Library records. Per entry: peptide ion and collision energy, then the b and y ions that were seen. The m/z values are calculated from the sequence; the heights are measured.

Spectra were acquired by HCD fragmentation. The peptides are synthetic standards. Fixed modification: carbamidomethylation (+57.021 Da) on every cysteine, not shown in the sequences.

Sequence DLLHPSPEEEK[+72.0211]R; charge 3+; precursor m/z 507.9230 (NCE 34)
- Mz 175.119 | abundance 34.86 | label y1
- Mz 229.118 | abundance 24.17 | label b2
- Mz 240.134 | abundance 4.27 | label b4(2+)
- Mz 332.177 | abundance 2.82 | label b6(2+)
- Mz 342.202 | abundance 2.48 | label b3
- Mz 375.235 | abundance 52.73 | label y2
- Mz 430.211 | abundance 24.67 | label y6(2+)
- Mz 445.224 | abundance 2.04 | label b8(2+)
- Mz 473.727 | abundance 3.03 | label y7(2+)
- Mz 479.261 | abundance 40.06 | label b4
- Mz 504.278 | abundance 51.66 | label y3
- Mz 522.254 | abundance 4.11 | label y8(2+)
- Mz 576.314 | abundance 4.01 | label b5
- Mz 590.783 | abundance 3.00 | label y9(2+)
- Mz 633.320 | abundance 100.00 | label y4
- Mz 663.346 | abundance 43.02 | label b6
- Mz 762.363 | abundance 37.84 | label y5
- Mz 859.416 | abundance 26.88 | label y6
- Mz 889.441 | abundance 11.85 | label b8
- Mz 946.448 | abundance 7.45 | label y7
- Mz 1018.484 | abundance 2.53 | label b9
- Mz 1043.500 | abundance 77.83 | label y8

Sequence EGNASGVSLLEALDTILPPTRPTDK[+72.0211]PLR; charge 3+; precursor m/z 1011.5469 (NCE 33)
- Mz 175.119 | abundance 23.50 | label y1
- Mz 187.071 | abundance 4.50 | label b2
- Mz 301.114 | abundance 24.16 | label b3
- Mz 372.151 | abundance 9.74 | label b4
- Mz 385.256 | abundance 4.98 | label y3
- Mz 459.183 | abundance 5.13 | label b5
- Mz 516.205 | abundance 5.30 | label b6
- Mz 585.372 | abundance 100.00 | label y4
- Mz 615.273 | abundance 5.47 | label b7
- Mz 675.380 | abundance 51.12 | label y11(2+)
- Mz 702.305 | abundance 2.41 | label b8
- Mz 731.922 | abundance 10.25 | label y12(2+)
- Mz 788.464 | abundance 5.36 | label y13(2+)
- Mz 815.389 | abundance 2.41 | label b9
- Mz 838.988 | abundance 57.86 | label y14(2+)
- Mz 896.502 | abundance 13.77 | label y15(2+)
- Mz 898.499 | abundance 5.15 | label y7
- Mz 928.473 | abundance 3.14 | label b10
- Mz 953.044 | abundance 16.53 | label y16(2+)
- Mz 988.562 | abundance 29.96 | label y17(2+)
- Mz 1053.084 | abundance 46.00 | label y18(2+)
- Mz 1054.600 | abundance 10.30 | label y8
- Mz 1109.626 | abundance 55.76 | label y19(2+)
- Mz 1166.168 | abundance 35.84 | label y20(2+)
- Mz 1209.684 | abundance 98.05 | label y21(2+)
- Mz 1241.637 | abundance 14.92 | label b13
- Mz 1259.218 | abundance 18.91 | label y22(2+)
- Mz 1287.729 | abundance 51.56 | label y23(2+)
- Mz 1331.245 | abundance 44.58 | label y24(2+)
- Mz 1349.754 | abundance 7.06 | label y11
- Mz 1366.763 | abundance 10.68 | label y25(2+)

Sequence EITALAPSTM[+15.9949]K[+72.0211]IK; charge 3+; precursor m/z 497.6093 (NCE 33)
- Mz 147.113 | abundance 35.77 | label y1
- Mz 243.134 | abundance 20.17 | label b2
- Mz 260.197 | abundance 14.01 | label y2
- Mz 344.182 | abundance 6.74 | label b3
- Mz 354.702 | abundance 3.86 | label y5(2+)
- Mz 398.218 | abundance 6.67 | label y6(2+)
- Mz 415.219 | abundance 22.94 | label b4
- Mz 446.744 | abundance 100.00 | label y7(2+)
- Mz 460.313 | abundance 31.15 | label y3
- Mz 482.263 | abundance 5.03 | label y8(2+)
- Mz 528.303 | abundance 10.51 | label b5
- Mz 599.340 | abundance 5.94 | label b6
- Mz 607.348 | abundance 19.47 | label y4
- Mz 696.393 | abundance 9.10 | label b7
- Mz 708.396 | abundance 30.88 | label y5
- Mz 783.425 | abundance 2.38 | label b8
- Mz 795.428 | abundance 55.27 | label y6
- Mz 892.481 | abundance 61.72 | label y7
- Mz 963.518 | abundance 8.02 | label y8

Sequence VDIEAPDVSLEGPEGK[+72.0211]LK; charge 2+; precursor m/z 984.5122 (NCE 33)
- Mz 147.113 | abundance 21.39 | label y1
- Mz 215.103 | abundance 17.31 | label b2
- Mz 260.197 | abundance 22.74 | label y2
- Mz 328.187 | abundance 18.40 | label b3
- Mz 457.229 | abundance 15.89 | label b4
- Mz 460.313 | abundance 6.60 | label y3
- Mz 517.334 | abundance 16.66 | label y4
- Mz 528.266 | abundance 8.18 | label b5
- Mz 720.883 | abundance 5.54 | label y13(2+)
- Mz 743.430 | abundance 20.13 | label y6
- Mz 800.451 | abundance 66.70 | label y7
- Mz 929.494 | abundance 31.76 | label y8
- Mz 1042.578 | abundance 14.70 | label y9
- Mz 1129.610 | abundance 49.58 | label y10
- Mz 1228.678 | abundance 16.04 | label y11
- Mz 1343.705 | abundance 7.98 | label y12
- Mz 1440.758 | abundance 100.00 | label y13
- Mz 1511.795 | abundance 14.06 | label y14
- Mz 1640.838 | abundance 5.34 | label y15